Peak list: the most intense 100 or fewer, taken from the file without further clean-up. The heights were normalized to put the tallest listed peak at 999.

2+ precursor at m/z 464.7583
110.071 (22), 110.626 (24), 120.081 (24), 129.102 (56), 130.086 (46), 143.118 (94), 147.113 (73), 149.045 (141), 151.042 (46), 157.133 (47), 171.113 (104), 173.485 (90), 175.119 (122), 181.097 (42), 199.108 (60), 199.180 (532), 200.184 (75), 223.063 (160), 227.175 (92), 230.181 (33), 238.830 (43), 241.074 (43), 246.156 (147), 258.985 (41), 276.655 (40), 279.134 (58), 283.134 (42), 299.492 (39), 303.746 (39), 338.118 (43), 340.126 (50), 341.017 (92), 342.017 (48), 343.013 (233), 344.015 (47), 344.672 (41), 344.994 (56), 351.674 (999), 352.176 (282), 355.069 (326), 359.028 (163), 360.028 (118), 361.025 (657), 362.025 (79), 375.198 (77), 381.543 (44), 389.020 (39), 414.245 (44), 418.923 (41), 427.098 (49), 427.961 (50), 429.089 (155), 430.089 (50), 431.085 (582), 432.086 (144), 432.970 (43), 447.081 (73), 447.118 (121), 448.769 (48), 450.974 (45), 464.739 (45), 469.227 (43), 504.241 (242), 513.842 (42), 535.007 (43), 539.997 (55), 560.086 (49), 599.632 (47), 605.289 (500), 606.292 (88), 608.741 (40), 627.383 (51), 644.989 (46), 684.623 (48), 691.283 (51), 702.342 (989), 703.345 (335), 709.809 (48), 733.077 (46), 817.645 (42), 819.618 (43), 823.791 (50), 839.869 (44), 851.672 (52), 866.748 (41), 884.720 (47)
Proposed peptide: LIPTEEAR - 0.99
PTMs: none
Formula: C40H69N11O14
Theoretical neutral mass: 927.5025 Da
Precursor mass error: -0.5 ppm
Bonds covered: 6 of 7
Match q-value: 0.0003
Organism: Chlamydomonas reinhardtii
Precursor neutral mass: 927.502 Da
Residues whose order the peaks leave open: none
Ions assigned: 175.12 (y1), 246.16 (y2), 375.20 (y3), 504.24 (y4), 605.29 (y5), 702.34 (y6), 351.67 (y6++), 227.18 (b2), 199.18 (a2), 171.11 (int(PT-CO)), 181.10 (int(PT-H2O)), 199.11 (int(PT)), 200.18 (a2 isotope), 352.18 (y6++ isotope), 606.29 (y5 isotope), 703.35 (y6 isotope)

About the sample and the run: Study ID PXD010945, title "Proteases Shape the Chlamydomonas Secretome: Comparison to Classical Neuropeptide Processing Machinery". Species sampled: Chlamydomonas reinhardtii. Sample details: material: soluble secretome of mating gametes; extract: SDS-PAGE gel slice, tryptic digest. Protease used: trypsin. Instrument: Orbitrap Fusion.